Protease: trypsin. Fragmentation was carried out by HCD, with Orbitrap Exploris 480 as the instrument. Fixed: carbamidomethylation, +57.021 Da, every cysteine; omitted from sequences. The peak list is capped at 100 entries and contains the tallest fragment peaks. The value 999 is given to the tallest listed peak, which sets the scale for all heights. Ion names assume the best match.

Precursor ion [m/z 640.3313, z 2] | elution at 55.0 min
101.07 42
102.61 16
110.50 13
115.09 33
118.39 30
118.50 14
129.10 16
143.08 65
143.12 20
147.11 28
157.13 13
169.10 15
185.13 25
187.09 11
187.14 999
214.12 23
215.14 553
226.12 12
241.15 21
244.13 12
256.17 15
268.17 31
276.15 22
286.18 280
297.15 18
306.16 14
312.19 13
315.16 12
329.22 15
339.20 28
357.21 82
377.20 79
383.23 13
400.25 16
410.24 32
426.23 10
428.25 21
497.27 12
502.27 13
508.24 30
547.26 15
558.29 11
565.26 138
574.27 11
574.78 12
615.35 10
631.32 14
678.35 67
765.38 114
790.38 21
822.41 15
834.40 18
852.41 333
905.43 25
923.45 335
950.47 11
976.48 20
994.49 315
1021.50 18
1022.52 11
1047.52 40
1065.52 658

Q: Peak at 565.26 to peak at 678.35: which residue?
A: That is a gap of 113.09, so it matches leucine or isoleucine (L/I) (residue mass 113.08).

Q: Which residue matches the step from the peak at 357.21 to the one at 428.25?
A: Taking the difference yields 71.04, in agreement with alanine (A), residue mass 71.04.

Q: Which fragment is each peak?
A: 147.11 (y1) | 276.15 (y2) | 377.20 (y3) | 508.24 (y4) | 565.26 (y5) | 678.35 (y6) | 765.38 (y7) | 852.41 (y8) | 923.45 (y9) | 994.49 (y10) | 1065.52 (y11) | 215.14 (b2) | 286.18 (b3) | 357.21 (b4) | 428.25 (b5) | 129.10 (y1-18) | 547.26 (y5-18) | 834.40 (y8-18) | 905.43 (y9-18) | 976.48 (y10-18) | 1047.52 (y11-18) | 268.17 (b3-18) | 339.20 (b4-18) | 410.24 (b5-18) | 497.27 (b6-18) | 187.14 (a2) | 329.22 (a4) | 400.25 (a5) | 115.09 (int. AA-28) | 143.08 (int. AA) | 157.13 (int. LA-28) | 185.13 (int. LA) | 214.12 (int. AAA) | 256.17 (int. LAA)

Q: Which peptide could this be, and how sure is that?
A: TLAAASSLGMTEK (99%)